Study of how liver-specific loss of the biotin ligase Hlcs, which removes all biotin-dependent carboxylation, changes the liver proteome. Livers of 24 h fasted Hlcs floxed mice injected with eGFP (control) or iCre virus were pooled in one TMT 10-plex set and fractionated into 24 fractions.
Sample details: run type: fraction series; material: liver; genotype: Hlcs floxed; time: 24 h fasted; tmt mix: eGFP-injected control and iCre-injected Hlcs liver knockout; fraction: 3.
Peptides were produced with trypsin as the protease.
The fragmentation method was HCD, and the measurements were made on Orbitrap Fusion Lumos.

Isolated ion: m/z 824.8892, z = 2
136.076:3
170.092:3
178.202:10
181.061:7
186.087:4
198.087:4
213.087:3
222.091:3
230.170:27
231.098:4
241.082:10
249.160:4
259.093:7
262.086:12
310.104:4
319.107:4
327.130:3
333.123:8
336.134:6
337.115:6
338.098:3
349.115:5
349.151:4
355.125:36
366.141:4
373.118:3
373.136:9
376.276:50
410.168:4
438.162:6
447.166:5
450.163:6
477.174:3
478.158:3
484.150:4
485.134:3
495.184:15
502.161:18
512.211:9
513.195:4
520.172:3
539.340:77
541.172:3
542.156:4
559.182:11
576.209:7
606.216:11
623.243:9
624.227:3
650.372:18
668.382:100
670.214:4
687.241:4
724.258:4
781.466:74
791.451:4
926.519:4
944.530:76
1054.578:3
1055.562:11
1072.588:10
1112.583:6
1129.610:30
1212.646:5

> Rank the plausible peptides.
EENM(ox)GQYIEYK(tmt) (confidence 0.99)

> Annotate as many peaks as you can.
376.28 (y1); 539.34 (y2); 668.38 (y3); 781.47 (y4); 944.53 (y5); 1072.59 (y6); 1129.61 (y7); 259.09 (b2); 373.14 (b3); 520.17 (b4); 650.37 (y3-H2O); 926.52 (y5-H2O); 1054.58 (y6-H2O); 1055.56 (y6-NH3); 1112.58 (y7-NH3); 1212.65 (y8-CH4SO); 241.08 (b2-H2O); 355.13 (b3-H2O); 502.16 (b4-H2O); 513.20 (b5-CH4SO); 559.18 (b5-H2O); 687.24 (b6-H2O); 231.10 (a2); 186.09 (GQ internal); 262.09 (NM(ox) internal); 319.11 (NM(ox)G internal); 333.12 (M(ox)GQ internal); 349.15 (GQY internal); 447.17 (NM(ox)GQ internal); 136.08 (imm. Y); 230.17 (cleaved tag)

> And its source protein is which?
15-hydroxyprostaglandin dehydrogenase [NAD(+)] (Hpgd, Q8VCC1), residues 197 to 207.

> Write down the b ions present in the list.
b2, b3 and b4.

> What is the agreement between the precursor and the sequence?
The calculated m/z is 824.8899, so the error is -0.9 ppm.